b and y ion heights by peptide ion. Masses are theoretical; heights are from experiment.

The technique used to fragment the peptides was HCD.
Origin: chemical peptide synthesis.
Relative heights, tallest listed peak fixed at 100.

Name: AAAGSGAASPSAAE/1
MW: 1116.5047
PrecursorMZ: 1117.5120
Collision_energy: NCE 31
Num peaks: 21
143.081 2 b2
148.060 4 y1
219.098 4 y2
271.140 4 b4
290.135 5 y3
358.172 9 b5
377.167 4 y4
415.194 19 b6
474.219 100 y5
486.231 27 b7
557.268 20 b8
561.251 37 y6
632.289 5 y7
644.300 26 b9
741.353 4 b10
760.347 3 y9
828.385 6 b11
899.422 6 b12
904.401 2 y11
970.459 5 b13
975.438 2 y12

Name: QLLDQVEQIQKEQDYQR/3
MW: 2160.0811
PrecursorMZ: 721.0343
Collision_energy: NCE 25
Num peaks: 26
175.119 6 y1
242.150 23 b2
355.234 10 b3
466.241 13 y3
470.261 14 b4
483.736 13 y7^2+
547.765 10 y8^2+
598.320 2 b5
604.307 13 y9^2+
668.336 17 y10^2+
697.388 4 b6
709.326 10 y5
726.888 2 b12^2+
732.857 63 y11^2+
782.392 60 y12^2+
826.430 3 b7
846.421 41 y13^2+
848.431 2 b14^2+
903.935 83 y14^2+
954.489 2 b8
960.477 100 y15^2+
966.464 7 y7
1017.019 9 y16^2+
1094.522 5 y8
1195.632 2 b10
1335.665 2 y10

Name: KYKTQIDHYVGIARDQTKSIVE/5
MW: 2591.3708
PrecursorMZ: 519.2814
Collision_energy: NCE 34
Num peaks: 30
148.060 100 y1
247.129 38 y2
292.166 17 b2
293.164 2 b7^3+
338.850 10 b8^3+
393.205 9 b9^3+
420.261 3 b3
426.228 3 b10^3+
439.243 5 b7^2+
445.235 2 b11^3+
447.245 2 y4
507.772 95 b8^2+
572.641 2 y15^3+
573.809 10 y10^2+
589.304 29 b9^2+
630.351 9 y11^2+
638.838 3 b10^2+
648.678 3 y17^3+
658.862 60 y12^2+
667.349 9 b11^2+
673.353 9 b17^3+
708.396 21 y13^2+
716.052 5 b18^3+
725.046 7 y19^3+
745.062 5 b19^3+
759.409 5 b13^2+
789.928 2 y14^2+
858.457 3 y15^2+
877.478 3 b7
1009.526 3 b17^2+

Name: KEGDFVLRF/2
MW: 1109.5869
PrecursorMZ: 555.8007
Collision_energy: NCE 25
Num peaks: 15
166.086 9 y1
258.145 7 b2
315.166 2 b3
322.187 5 y2
430.193 17 b4
435.271 9 y3
473.261 16 b8^2+
534.340 8 y4
577.262 3 b5
676.330 5 b6
681.408 32 y5
789.414 3 b7
796.435 5 y6
853.457 84 y7
982.499 100 y8

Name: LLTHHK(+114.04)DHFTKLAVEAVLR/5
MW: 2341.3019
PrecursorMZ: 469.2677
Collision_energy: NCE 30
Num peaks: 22
175.119 35 y1
194.139 3 y3^2+
227.175 13 b2
229.658 2 y4^2+
288.203 73 y2
387.271 53 y3
458.309 100 y4
480.257 3 b7^2+
500.284 4 y13^3+
529.291 5 b12^3+
548.786 4 b8^2+
552.970 6 b13^3+
587.351 79 y5
602.341 4 b5
626.683 19 y15^3+
672.369 11 y16^3+
672.844 9 b10^2+
686.420 17 y6
736.891 11 b11^2+
757.457 14 y7
793.434 7 b12^2+
828.952 9 b13^2+

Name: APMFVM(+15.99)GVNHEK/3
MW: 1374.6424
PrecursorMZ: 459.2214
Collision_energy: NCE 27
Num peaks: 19
147.113 24 y1
169.097 32 b2
276.155 7 y2
342.177 5 y6^2+
413.214 10 y3
415.695 20 y7^2+
447.206 7 b4
465.229 32 y8^2+
527.257 49 y4
538.763 78 y9^2+
546.274 15 b5
604.284 100 y10^2+
626.326 7 y5
652.810 54 y11^2+
683.347 63 y6
750.331 5 b7
830.383 34 y7
929.451 17 y8
1076.519 7 y9

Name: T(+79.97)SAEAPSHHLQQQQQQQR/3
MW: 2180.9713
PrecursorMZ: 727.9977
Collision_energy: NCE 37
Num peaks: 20
175.119 17 y1
269.053 3 b2
303.178 10 y2
340.090 2 b3
431.236 19 y3
559.295 22 y4
661.340 33 y10^2+
687.353 30 y5
729.869 26 y11^2+
773.385 16 y12^2+
815.412 33 y6
821.911 100 y13^2+
857.430 48 y14^2+
921.951 48 y15^2+
943.470 40 y7
957.470 15 y16^2+
1000.986 14 y17^2+
1071.529 67 y8
1184.613 52 y9
1321.672 33 y10

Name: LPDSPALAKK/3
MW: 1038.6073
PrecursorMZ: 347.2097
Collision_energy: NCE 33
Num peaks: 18
147.113 77 y1
173.626 3 y3^2+
211.144 8 b2
230.168 7 y4^2+
275.208 74 y2
314.213 41 y6^2+
326.171 7 b3
346.245 100 y3
357.729 10 y7^2+
413.203 52 b4
459.329 74 y4
463.769 9 y9^2+
510.256 4 b5
530.366 40 y5
581.293 16 b6
627.419 60 y6
714.451 39 y7
829.478 43 y8

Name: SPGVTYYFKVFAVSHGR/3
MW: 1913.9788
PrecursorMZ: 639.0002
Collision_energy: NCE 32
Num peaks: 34
175.119 18 y1
185.092 40 b2
228.619 4 y4^2+
232.140 10 y2
242.114 75 b3
278.154 6 y5^2+
313.672 6 y6^2+
341.182 33 b4
369.199 17 y3
387.206 15 y7^2+
436.741 9 y8^2+
442.230 8 b5
456.231 54 y4
500.788 15 y9^2+
555.300 46 y5
571.798 6 b10^2+
574.322 15 y10^2+
605.293 6 b6
626.337 67 y6
655.854 24 y11^2+
737.385 25 y12^2+
768.356 8 b7
773.405 100 y7
787.909 81 y13^2+
837.444 16 y14^2+
865.954 66 y15^2+
872.474 50 y8
914.481 5 y16^2+
915.425 8 b8
1000.569 15 y9
1043.520 2 b9
1142.588 3 b10
1147.637 11 y10
1310.700 5 y11

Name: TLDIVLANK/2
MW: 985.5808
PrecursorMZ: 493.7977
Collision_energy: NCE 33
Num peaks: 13
147.113 22 y1
215.139 43 b2
261.156 46 y2
330.166 46 b3
332.193 41 y3
443.250 4 b4
445.277 46 y4
542.318 2 b5
544.345 42 y5
657.429 23 y6
772.456 100 y7
840.483 1 b8
885.540 6 y8